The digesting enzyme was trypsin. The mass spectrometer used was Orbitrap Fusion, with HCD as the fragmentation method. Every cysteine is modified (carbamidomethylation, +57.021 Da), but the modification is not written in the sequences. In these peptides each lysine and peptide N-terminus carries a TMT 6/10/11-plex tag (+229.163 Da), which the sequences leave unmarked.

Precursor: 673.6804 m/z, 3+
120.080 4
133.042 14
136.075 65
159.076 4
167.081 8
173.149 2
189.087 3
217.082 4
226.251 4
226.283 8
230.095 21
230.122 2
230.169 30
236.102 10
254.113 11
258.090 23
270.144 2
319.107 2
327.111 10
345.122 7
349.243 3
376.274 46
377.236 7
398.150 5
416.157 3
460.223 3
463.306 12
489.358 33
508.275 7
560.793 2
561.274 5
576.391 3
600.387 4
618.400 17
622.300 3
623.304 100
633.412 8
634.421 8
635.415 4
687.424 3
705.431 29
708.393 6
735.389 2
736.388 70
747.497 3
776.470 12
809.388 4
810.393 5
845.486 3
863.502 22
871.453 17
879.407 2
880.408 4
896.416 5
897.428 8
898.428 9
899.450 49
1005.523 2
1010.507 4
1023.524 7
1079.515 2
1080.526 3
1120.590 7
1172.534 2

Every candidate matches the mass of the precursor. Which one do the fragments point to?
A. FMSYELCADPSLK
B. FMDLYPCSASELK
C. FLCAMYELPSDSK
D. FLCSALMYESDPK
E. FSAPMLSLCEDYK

Best fit: B
Matching the b and y ions to the spectrum gives 5 for A, 14 for B, 3 for C, 2 for D and 2 for E.

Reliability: very strong, 99%
Assignments: 376.274 [y1], 489.358 [y2], 618.400 [y3], 705.431 [y4], 776.470 [y5], 863.502 [y6], 1023.524 [y7], 1120.590 [y8], 560.793 [y8++], 377.236 [b1], 508.275 [b2], 623.304 [b3], 736.388 [b4], 899.450 [b5], 600.387 [y3-H2O], 687.424 [y4-H2O], 845.486 [y6-H2O], 1005.523 [y7-H2O], 349.243 [a1], 708.393 [a4], 871.453 [a5], 159.076 [internal-SA], 189.087 [internal-SE-CO], 217.082 [internal-SE], 230.095 [internal-PC-CO], 258.090 [internal-PC], 319.107 [internal-CSA], 327.111 [internal-PCS-H2O], 345.122 [internal-PCS], 416.157 [internal-PCSA], 120.080 [imm F], 133.042 [imm C(cam)], 136.075 [imm Y], 230.169 [intact tag]